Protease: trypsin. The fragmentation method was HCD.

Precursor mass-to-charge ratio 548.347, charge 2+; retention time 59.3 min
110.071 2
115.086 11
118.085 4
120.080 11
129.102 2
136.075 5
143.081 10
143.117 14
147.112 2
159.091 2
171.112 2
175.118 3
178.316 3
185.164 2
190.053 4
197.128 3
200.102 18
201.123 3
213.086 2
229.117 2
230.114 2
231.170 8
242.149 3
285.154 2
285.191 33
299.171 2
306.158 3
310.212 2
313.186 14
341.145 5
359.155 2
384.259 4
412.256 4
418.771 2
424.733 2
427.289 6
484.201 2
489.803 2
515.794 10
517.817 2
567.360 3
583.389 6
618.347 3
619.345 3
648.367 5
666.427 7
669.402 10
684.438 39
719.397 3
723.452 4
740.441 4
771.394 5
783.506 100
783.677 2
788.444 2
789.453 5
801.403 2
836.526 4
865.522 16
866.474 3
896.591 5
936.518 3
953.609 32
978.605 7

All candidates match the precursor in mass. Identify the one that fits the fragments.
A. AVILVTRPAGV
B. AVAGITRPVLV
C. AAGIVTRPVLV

Candidate C.

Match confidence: near certain
Marked peaks:
m/z 115.086: a2
m/z 118.085: y1
m/z 143.081: b2
m/z 143.117: int. GI-CO
m/z 171.112: int. GI
m/z 197.128: int. PV
m/z 200.102: b3
m/z 201.123: int. VT
m/z 231.170: y2
m/z 242.149: int. AGI
m/z 285.191: a4
m/z 310.212: int. PVL
m/z 313.186: b4
m/z 384.259: a5
m/z 412.256: b5
m/z 427.289: y4
m/z 489.803: b10(2+)
m/z 583.389: y5
m/z 666.427: y6-H2O
m/z 669.402: b7
m/z 684.438: y6
m/z 783.506: y7
m/z 865.522: b9
m/z 896.591: y8
m/z 953.609: y9
m/z 978.605: b10